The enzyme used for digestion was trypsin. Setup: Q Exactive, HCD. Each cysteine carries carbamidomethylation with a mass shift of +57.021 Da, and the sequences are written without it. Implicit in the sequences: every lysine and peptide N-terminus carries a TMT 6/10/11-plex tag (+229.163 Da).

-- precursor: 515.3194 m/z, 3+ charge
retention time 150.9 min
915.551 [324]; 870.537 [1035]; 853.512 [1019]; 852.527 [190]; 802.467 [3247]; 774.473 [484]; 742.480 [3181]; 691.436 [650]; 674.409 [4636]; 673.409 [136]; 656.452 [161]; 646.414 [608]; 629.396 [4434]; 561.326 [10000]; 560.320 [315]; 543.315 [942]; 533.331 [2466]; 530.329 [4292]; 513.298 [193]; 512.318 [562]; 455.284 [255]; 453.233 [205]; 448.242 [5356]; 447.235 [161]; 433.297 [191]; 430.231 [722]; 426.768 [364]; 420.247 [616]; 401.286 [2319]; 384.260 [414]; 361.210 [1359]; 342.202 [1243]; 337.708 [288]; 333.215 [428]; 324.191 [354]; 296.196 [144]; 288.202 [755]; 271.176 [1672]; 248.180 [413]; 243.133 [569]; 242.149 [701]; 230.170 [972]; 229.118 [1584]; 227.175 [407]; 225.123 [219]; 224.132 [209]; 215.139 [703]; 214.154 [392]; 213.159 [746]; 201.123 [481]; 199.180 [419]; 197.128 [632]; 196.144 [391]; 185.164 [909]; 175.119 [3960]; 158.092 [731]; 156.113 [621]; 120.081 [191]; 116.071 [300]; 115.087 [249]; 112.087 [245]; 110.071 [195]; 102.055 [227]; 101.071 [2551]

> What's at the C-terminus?
Arginine [R].

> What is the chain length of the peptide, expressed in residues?
It contains 11 residues.

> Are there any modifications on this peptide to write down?
No.

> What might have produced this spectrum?
1. MSLLQLVEILR (confidence 99%)

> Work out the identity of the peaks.
b3 = 561.33; b2 = 448.24; b4 = 674.41; y5 = 629.40; y4 = 530.33; y1 = 175.12; b5 = 802.47; y6 = 742.48; Q immonium = 101.07; a3 = 533.33; y3 = 401.29; y2-NH3 = 271.18; VE internal = 229.12; b1 = 361.21; LVE internal = 342.20; y7 = 870.54; y7-NH3 = 853.51; whole tag = 230.17; b3-H2O = 543.32; LV-CO internal = 185.16; y2 = 288.20; LV internal = 213.16; y1-NH3 = 158.09; b2-H2O = 430.23; EI-CO internal = 215.14; LQ internal = 242.15; a2 = 420.25; a4 = 646.41; EI internal = 243.13; y4-H2O = 512.32; a5 = 774.47; SL internal = 201.12; a1 = 333.22; LL-CO internal = 199.18; y3-NH3 = 384.26; LL internal = 227.18; LQ-CO internal = 214.15; y7-H2O^2 = 426.77; LVE-H2O internal = 324.19; b6 = 915.55; LVEI internal = 455.28; R-NH3 immonium = 112.09; E immonium = 102.06; EI-H2O internal = 225.12; y4-NH3 = 513.30; y7-H2O = 852.53